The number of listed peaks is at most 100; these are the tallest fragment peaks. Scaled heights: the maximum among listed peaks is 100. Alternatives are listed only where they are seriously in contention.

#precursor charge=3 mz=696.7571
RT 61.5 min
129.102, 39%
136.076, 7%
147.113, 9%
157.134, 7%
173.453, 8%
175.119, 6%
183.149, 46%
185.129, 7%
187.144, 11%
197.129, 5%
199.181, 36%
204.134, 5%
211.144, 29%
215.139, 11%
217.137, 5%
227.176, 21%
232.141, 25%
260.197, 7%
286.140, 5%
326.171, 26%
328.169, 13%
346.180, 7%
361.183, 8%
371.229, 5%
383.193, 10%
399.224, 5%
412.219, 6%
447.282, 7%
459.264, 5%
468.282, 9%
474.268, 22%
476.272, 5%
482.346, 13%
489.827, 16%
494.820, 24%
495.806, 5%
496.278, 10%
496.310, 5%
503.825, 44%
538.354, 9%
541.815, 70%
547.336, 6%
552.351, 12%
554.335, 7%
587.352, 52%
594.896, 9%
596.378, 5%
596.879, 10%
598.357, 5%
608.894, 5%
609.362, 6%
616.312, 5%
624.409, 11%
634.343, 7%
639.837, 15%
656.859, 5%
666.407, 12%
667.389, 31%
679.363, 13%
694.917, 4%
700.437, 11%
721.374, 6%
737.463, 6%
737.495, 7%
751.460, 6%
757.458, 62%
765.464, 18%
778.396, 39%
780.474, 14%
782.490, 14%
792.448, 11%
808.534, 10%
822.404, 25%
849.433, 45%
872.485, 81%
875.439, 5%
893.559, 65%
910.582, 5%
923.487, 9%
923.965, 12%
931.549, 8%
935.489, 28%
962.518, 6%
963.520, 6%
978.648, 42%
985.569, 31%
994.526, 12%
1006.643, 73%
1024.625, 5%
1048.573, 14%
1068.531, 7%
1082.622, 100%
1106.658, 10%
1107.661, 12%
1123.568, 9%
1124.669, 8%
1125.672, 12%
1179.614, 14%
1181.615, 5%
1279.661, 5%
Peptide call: IIVRPGEKIPLDGIIIEGR, probability 50%; IIVRPGEKIPLDGIILEGR, probability 50%
Mass alone cannot separate the I and L versions.
Measured neutral mass: 2087.249 Da
Explained peaks for the leading candidate:
175.12  y1
183.15  int(IP-CO)
199.18  a2
211.14  int(IP)
227.18  b2
232.14  y2
286.14  int(LDG)
326.17  int(PLD)
361.18  y3
371.23  int(EKI)
383.19  int(PLDG)
399.22  int(LDGI)
412.22  int(PGEK)
447.28  b8^2
468.28  int(EKIP)
474.27  y4
482.35  b4
494.82  b9-H2O^2
496.28  int(PLDGI)
503.83  b9^2
541.82  y10^2
552.35  b10^2
587.35  y5
598.36  y11^2
608.89  b11^2
609.36  int(PLDGII)
666.41  b12^2
694.92  b13^2
700.44  y6
737.46  a7
751.46  b14^2
757.46  y7
765.46  b7
872.49  y8
893.56  b8
931.55  y17^2
978.65  a9
985.57  y9
1006.64  b9
1082.62  y10

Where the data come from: Species listed for the study: Sulfurospirillum multivorans and Sulfurospirillum cavolei NBRC 109482. Proteomics of Sulfurospirillum multivorans and Sulfurospirillum cavolei to study fermentative hydrogen production. Cells were grown on pyruvate alone (fermentation) or pyruvate with fumarate as electron acceptor (respiration), and their proteomes were compared to identify the hydrogenase and enzymes involved in fermentation. Sample details: material: cells; extract: crude extract, short SDS gel cleanup. Digestion of the proteins employed trypsin. Instrument and fragmentation method: Orbitrap Fusion, HCD.